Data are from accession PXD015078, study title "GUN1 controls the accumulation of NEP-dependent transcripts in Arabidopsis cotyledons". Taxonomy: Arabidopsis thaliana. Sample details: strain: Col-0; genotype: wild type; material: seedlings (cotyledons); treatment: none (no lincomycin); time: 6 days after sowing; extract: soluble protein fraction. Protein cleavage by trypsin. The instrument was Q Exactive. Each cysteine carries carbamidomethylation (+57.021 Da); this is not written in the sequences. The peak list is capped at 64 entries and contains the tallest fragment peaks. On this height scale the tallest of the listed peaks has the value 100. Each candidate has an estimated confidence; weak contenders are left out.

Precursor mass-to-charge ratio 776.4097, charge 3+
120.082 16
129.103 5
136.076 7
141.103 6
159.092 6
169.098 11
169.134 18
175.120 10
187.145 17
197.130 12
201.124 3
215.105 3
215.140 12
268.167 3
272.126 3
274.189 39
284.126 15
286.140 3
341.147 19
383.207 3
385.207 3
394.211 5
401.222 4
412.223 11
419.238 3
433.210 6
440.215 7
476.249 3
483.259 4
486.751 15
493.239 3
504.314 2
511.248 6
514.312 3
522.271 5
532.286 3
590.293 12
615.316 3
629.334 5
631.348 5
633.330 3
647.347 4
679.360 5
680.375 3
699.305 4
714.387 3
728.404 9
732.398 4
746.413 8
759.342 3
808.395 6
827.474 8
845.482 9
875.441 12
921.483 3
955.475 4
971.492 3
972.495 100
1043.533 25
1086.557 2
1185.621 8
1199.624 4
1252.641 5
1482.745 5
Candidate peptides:
1. TLFGIDVVPADGVAPVWNSDVR 99%
Modified residues: none
Elemental formula: C106H163N27O32
Calculated monoisotopic mass: 2326.1957 Da
Error: +4.9 ppm
Matched intensity: 78%
Cleavages seen: 13 of 21
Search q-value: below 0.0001
Residues the ladder does not order: T1-L2, F3-D6, P9-D11, V16-W17, S19-D20
Peaks accounted for: 175.120 y1+ +R; 274.189 y2+ +V; 476.249 y4+ +SD; 590.293 y5+ +N; 875.441 y7+ +VW; 972.495 y8+ +P; 486.751 y8++; 1043.533 y9+ +A; 522.271 y9++; 1199.624 y11+ +GV; 1482.745 y14+ +PAD; 215.140 b2+ +TL; 647.347 b6+; 746.413 b7+ +V; 845.482 b8+ +V; 1185.621 b12+; 759.342 y6-NH3+; 955.475 y8-NH3+; 197.130 b2-H2O+; 401.222 b4-H2O+; 629.334 b6-H2O+; 728.404 b7-H2O+; 827.474 b8-H2O+; 187.145 a2+; 141.103 internal PA-CO; 169.098 internal PA; 215.105 internal DV; 268.167 internal VPA; 272.126 internal DGV; 284.126 internal PAD; 286.140 internal GID; 341.147 internal PADG; 383.207 internal PVW; 433.210 internal FGID; 440.215 internal PADGV; 120.082 immonium F; 159.092 immonium W